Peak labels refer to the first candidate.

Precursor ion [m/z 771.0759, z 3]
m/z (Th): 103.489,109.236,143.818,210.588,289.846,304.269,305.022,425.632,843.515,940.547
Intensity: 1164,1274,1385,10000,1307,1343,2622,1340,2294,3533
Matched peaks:
  843.515 y8
  940.547 y9
Best candidate: EEGDKEIVTIEQPGSIVLQAR
Match confidence: possible, 60%
Alternative assignments: none
Measured neutral mass: 2310.206 Da

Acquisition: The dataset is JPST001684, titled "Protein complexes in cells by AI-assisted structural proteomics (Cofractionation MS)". Source species: Bacillus subtilis subsp. subtilis str. 168. The proteins underwent trypsin digestion. These spectra were measured on Q Exactive.